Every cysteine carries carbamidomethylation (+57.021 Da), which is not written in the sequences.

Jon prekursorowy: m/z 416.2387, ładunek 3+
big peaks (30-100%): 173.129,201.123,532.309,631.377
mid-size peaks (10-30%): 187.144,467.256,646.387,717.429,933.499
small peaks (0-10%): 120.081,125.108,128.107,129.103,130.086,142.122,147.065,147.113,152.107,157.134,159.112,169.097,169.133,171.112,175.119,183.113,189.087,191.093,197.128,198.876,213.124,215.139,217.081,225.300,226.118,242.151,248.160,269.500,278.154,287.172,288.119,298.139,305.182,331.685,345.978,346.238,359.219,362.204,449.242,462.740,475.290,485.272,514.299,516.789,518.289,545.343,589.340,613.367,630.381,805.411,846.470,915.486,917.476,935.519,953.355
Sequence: LTVSEATELRK - very strong, 99%
Mods: none; Theoretical neutral mass: 1245.6929 Da; Share of listed intensity explained: 27%; Cleavages seen: 7 of 10; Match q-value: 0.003; Observed mass: 1245.694 Da; Specificity: one end was not made by the enzyme
Assigned peaks:
y1-H2O 129.103
y1-NH3 130.086
y1 147.113
a2 187.144
b2-H2O 197.128
b2 215.139
internal SEA 288.119
y6^2+ 359.219
y8^2+ 467.256
y9^2+ 516.789
y4 545.343
y5 646.387
y6 717.429
y7 846.470
y8-H2O 915.486
y8 933.499

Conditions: The protein sample was treated with trypsin for digestion. Precursors were fragmented using HCD; instrument: Q Exactive HF.